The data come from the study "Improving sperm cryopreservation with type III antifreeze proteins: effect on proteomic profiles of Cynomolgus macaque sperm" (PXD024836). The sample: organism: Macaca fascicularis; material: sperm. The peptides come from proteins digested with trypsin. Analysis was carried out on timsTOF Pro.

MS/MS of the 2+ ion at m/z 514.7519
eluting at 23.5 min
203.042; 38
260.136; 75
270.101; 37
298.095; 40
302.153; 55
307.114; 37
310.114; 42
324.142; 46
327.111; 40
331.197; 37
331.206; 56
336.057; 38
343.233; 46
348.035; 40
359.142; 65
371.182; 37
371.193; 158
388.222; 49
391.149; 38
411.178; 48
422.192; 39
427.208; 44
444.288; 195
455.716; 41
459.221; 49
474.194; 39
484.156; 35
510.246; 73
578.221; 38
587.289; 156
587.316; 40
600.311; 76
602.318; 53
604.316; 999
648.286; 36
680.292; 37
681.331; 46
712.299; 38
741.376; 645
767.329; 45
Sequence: TWHC[Carbamidomethyl]IVGR, probability 98%
Elemental formula: C45H69N15O11S
Calculated mass: 1027.5022 Da
Error: -12.6 ppm
Cleavages seen: 4 of 7
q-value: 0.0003
Observed mass: 1027.489 Da
Cleavage: one end was not made by the enzyme
What each peak is: 331.206: y3+, 444.288: y4+, 604.316: y5+, 741.376: y6+, 371.193: y6++, 587.289: y5-NH3+, 455.716: y7-NH3++, 680.292: b5-H2O+, 260.136: a2+, 270.101: internal-HC[Carbamidomethyl]-CO, 298.095: internal-HC[Carbamidomethyl], 324.142: internal-WH, 411.178: internal-HC[Carbamidomethyl]I, 510.246: internal-HC[Carbamidomethyl]IV